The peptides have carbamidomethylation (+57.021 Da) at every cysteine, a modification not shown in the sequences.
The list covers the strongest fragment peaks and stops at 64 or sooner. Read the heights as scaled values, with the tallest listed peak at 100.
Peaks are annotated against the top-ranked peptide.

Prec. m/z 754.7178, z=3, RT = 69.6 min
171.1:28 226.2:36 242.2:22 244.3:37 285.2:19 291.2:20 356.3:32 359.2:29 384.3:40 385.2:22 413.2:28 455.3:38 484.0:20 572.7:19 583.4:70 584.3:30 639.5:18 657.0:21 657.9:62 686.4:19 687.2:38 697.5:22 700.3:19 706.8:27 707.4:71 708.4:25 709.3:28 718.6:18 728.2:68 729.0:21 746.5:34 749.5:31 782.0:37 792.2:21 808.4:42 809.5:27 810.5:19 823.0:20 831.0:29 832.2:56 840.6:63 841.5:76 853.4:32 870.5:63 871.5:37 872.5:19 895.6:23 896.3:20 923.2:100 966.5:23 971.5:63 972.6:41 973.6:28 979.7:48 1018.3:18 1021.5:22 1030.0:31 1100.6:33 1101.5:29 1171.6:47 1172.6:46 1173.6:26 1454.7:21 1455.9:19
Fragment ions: 244.3 [y2], 707.4 [y6], 870.5 [y7], 971.5 [y8], 1100.6 [y9], 1171.6 [y10], 1454.7 [y13], 728.2 [y13 2+], 792.2 [y14 2+], 840.6 [y15 2+], 171.1 [b2], 242.2 [b3], 384.3 [b5], 455.3 [b6], 583.4 [b7], 808.4 [b9], 226.2 [y2-H2O], 895.6 [y16-H2O 2+], 584.3 [b7 isotope], 708.4 [y6 isotope], 809.5 [b9 isotope], 871.5 [y7 isotope], 972.6 [y8 isotope], 1101.5 [y9 isotope], 1455.9 [y13 isotope]
Putative peptide: AVAAAAQPQPSVAETYYQTAPK (99%)
Monoisotopic mass: 2261.1328 Da; Precursor mass error: -0.5 ppm; Matched intensity: 45%; Cleavages seen: 13 of 21; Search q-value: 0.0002; From protein: Zinc finger RNA-binding protein (ZFR, Q96KR1); Species: Homo sapiens; Specificity: one end was not made by the enzyme; Stretches of unproven order: A1-V2, P10-V12, Y17-A20, P21-K22

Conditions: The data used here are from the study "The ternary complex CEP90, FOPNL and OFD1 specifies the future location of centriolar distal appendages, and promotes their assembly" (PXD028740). Origin (species): Homo sapiens. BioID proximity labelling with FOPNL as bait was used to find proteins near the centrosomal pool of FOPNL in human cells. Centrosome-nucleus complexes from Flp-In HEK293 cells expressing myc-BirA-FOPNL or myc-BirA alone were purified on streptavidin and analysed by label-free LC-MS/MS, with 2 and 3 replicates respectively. The sample: strain: HEK293 Flp-In T-REx; material: centrosome-nucleus complexes; extract: streptavidin pull-down (BioID). The proteins underwent trypsin digestion. Instrument and fragmentation method: Orbitrap Fusion, CID. MS2 resolution: low (0.5 m/z tolerance).